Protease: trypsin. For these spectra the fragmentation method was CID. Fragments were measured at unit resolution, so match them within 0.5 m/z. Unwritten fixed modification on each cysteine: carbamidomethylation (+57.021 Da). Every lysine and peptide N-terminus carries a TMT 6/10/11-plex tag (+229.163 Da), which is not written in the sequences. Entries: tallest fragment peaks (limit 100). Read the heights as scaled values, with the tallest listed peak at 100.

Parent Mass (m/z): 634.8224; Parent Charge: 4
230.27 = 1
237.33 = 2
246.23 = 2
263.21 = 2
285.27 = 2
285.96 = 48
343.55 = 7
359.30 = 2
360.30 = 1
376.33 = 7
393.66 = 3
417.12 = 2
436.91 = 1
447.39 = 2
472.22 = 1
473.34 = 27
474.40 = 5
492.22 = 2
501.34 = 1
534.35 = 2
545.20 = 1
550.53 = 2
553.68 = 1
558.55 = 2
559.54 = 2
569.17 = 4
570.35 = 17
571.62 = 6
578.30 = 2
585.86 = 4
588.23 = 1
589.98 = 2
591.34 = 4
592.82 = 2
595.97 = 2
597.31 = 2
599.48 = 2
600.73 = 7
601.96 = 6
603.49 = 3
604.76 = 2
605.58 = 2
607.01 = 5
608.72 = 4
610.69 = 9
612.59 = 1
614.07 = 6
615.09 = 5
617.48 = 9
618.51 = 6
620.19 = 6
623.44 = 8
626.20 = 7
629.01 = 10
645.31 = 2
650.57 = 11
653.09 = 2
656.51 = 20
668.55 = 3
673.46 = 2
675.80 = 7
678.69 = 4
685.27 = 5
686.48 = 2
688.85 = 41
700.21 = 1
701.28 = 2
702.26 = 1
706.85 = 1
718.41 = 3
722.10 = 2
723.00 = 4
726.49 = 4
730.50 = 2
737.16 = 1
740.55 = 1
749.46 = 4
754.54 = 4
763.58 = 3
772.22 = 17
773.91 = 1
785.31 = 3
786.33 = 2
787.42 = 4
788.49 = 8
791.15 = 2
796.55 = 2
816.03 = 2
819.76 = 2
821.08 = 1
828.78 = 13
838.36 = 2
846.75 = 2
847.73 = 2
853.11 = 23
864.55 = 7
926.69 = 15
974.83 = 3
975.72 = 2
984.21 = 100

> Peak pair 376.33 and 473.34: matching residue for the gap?
The separation is 97.01, consistent with proline (P) at residue mass 97.05.

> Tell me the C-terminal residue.
Lysine, i.e. K.

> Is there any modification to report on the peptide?
No modification to report.

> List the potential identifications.
LQMFFANNHDQEFDPPK
Estimated probability: 99%
Alternative assignments: nothing close

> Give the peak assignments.
285.96 (y3^2) | 359.30 (y1-NH3) | 376.33 (y1) | 473.34 (y2) | 474.40 (y2 isotope) | 570.35 (y3) | 749.46 (b4) | 788.49 (b11^2) | 853.11 (b12^2) | 926.69 (b13^2) | 984.21 (b14^2)

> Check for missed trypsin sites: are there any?
No, none.

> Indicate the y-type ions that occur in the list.
y1, y2 and y3.